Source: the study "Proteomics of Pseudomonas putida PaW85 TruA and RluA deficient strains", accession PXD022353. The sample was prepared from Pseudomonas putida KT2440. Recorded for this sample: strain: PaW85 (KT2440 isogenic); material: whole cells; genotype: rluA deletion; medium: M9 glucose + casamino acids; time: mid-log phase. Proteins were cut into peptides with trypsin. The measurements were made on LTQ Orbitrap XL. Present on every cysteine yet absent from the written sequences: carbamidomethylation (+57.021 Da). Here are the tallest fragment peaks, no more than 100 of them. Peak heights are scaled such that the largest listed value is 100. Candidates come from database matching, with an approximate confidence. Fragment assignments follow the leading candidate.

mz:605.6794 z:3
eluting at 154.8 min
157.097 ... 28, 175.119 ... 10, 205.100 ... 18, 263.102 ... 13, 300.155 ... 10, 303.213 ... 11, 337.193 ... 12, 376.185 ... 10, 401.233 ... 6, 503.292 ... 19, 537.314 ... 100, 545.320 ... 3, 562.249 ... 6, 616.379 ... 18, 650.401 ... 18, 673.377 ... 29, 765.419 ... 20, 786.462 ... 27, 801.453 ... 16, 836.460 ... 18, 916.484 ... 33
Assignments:
y1 +R	175.119
y2 +K	303.213
y4 +AE	503.292
y5 +L	616.379
y7 +GQ	801.453
y7 2+	401.233
y8 +D	916.484
b4	545.320
b5 +Q	673.377
b5 2+	337.193
b6 +L	786.462
Call: QRLFQLLDGQLAEKR
Confidence in the match: 99%
Modifications: none
Calculated mass: 1814.0163 Da
Precursor error: +0.1 ppm
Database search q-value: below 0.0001
Source protein: Tryptophan--tRNA ligase (trpS, Q88NA1)
Position in protein: 278-292
Taxon: Pseudomonas putida
Neutral mass: 1814.016 Da
Looks chimeric with: FDLADIPPAPR, 2+, precursor 606.32. Ions: b2 263.102, b3 376.185, y5 537.314, b5 562.249, y6 650.401, y8 836.460